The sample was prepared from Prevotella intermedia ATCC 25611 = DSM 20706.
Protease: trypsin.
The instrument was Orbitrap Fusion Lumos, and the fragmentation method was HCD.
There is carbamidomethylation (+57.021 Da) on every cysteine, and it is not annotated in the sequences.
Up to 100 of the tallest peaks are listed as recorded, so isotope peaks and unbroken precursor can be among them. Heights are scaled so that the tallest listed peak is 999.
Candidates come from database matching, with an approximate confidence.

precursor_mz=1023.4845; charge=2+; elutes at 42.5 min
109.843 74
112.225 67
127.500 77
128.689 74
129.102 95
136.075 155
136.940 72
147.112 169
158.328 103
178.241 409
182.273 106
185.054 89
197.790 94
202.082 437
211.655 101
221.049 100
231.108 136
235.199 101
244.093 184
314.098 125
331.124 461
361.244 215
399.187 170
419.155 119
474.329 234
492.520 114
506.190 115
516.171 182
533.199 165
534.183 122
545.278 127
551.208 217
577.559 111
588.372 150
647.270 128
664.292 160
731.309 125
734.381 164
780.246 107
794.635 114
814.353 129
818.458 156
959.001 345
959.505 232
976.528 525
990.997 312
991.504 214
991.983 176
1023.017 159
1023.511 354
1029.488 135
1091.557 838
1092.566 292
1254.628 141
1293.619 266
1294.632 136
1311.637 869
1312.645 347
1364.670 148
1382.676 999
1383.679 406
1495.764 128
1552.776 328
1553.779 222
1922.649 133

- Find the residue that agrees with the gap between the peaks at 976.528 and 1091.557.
  Peak-to-peak difference 115.029; matches asparagine (N) with deamidation, residue mass 115.027.

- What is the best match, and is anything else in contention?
  SNEYGIAGYN(+0.98)GTTENLTIK 0.99

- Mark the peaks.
  147.112 [y_1+], 361.244 [y_3+], 474.329 [y_4+], 588.372 [y_5+], 818.458 [y_7+], 976.528 [y_9+], 1091.557 [y_10+], 1254.628 [y_11+], 1311.637 [y_12+], 1382.676 [y_13+], 1495.764 [y_14+], 1552.776 [y_15+], 202.082 [b_2+], 331.124 [b_3+], 551.208 [b_5+], 664.292 [b_6+], 129.102 [y_1-H2O+], 1293.619 [y_12-H2O+], 1364.670 [y_13-H2O+], 185.054 [b_2-NH3+], 314.098 [b_3-NH3+], 533.199 [b_5-H2O+], 534.183 [b_5-NH3+], 647.270 [b_6-NH3+], 244.093 [int. NE], 136.075 [Imm-Y], 1092.566 [y_10+ iso1], 1294.632 [y_12-H2O+ iso1], 1312.645 [y_12+ iso1], 1383.679 [y_13+ iso1], 1553.779 [y_15+ iso1]

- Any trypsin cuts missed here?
  None were missed.

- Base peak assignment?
  The peak at m/z 1382.676 is the ion y_13+, which here means the last 13 residues (AGYNGTTENLTIK), charge 1+.

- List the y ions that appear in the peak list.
  y1, y3, y4, y5, y7, y9, y10, y11, y12, y13, y14 and y15.

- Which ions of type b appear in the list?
  b2, b3, b5 and b6.